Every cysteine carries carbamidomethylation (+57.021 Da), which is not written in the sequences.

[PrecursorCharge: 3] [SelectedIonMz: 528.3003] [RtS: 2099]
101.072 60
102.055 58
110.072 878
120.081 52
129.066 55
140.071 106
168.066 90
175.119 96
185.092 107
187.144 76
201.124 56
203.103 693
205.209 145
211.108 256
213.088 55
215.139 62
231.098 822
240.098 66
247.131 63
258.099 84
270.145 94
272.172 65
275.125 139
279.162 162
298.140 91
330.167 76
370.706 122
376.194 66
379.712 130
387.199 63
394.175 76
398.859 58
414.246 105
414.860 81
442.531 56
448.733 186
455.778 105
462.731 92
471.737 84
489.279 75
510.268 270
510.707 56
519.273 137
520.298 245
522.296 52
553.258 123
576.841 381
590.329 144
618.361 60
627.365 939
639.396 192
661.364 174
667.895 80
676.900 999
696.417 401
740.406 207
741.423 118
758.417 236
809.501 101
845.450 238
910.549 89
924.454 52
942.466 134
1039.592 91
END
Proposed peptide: TEVTLETLGPKPAAR (99%)
PTMs: none | Precursor mass error: +4.1 ppm | Intensity explained: 53% | Backbone bonds with an ion: 11 of 14 | Protein match: Forkhead box protein M1 (FOXM1, Q08050) | Residues: 134-148 | Neutral mass: 1581.879 Da
What each peak is:
* 102.055 = immonium E
* 175.119 = y1
* 187.144 = internal TL-CO
* 201.124 = internal VT
* 203.103 = a2
* 213.088 = b2-H2O
* 215.139 = internal TL
* 231.098 = b2
* 330.167 = b3
* 414.246 = y4
* 455.778 = y9++
* 520.298 = y10++
* 522.296 = prec-H2O+++
* 576.841 = y11++
* 618.361 = y12-H2O++
* 627.365 = y12++
* 639.396 = y6
* 667.895 = y13-H2O++
* 676.900 = y13++
* 696.417 = y7
* 741.423 = y14++
* 809.501 = y8
* 910.549 = y9
* 1039.592 = y10

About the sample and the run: The material is from Homo sapiens. Sample conditions: strain: U2OS; material: cells; method: Q Exactive HF; fraction: F3. The digesting enzyme was trypsin. The fragmentation method was HCD.